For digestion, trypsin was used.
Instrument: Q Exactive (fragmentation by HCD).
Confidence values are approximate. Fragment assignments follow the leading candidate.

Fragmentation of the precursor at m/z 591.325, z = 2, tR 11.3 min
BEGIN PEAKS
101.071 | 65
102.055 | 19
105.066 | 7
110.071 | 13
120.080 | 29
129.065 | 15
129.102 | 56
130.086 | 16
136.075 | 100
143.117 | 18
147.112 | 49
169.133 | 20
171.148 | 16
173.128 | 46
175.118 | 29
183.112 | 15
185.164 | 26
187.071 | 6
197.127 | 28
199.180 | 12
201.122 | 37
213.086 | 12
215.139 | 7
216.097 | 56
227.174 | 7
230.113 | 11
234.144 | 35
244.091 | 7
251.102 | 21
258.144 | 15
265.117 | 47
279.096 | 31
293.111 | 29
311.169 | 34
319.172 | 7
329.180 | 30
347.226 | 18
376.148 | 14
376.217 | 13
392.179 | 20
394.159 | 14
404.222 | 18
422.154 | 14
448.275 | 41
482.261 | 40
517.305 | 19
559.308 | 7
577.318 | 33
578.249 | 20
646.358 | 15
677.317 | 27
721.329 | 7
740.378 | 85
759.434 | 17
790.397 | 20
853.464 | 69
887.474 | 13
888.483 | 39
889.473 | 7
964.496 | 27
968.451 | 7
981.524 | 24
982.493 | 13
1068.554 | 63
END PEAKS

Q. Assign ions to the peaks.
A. 147.112 (y1+ +K) | 234.144 (y2+ +S) | 347.226 (y3+ +L) | 448.275 (y4+ +T) | 577.318 (y5+ +E) | 740.378 (y6+ +Y) | 853.464 (y7+ +L) | 981.524 (y8+ +Q) | 1068.554 (y9+ +S) | 201.122 (b2+ +IS) | 329.180 (b3+ +Q) | 129.102 (y1-H2O+) | 130.086 (y1-NH3+) | 559.308 (y5-H2O+) | 964.496 (y8-NH3+) | 482.261 (y8-H2O++) | 183.112 (b2-H2O+) | 311.169 (b3-H2O+) | 173.128 (a2+) | 197.127 (internal TL-H2O) | 215.139 (internal TL) | 216.097 (internal SQ) | 265.117 (internal YE-CO) | 293.111 (internal YE) | 376.148 (internal YET-H2O) | 394.159 (internal YET) | 101.071 (imm Q) | 102.055 (imm E) | 136.075 (imm Y)

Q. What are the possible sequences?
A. ISQLYETLSK (confident, 99%)

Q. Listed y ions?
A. y1, y2, y3, y4, y5, y6, y7, y8 and y9.

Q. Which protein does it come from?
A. Ubiquitin-like modifier-activating enzyme 1 (uba1, Q55C16, Dictyostelium discoideum), residues 973 to 982.

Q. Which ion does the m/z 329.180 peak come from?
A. The peak at m/z 329.180 is b3+: the first 3 residues (ISQ), charge 1+.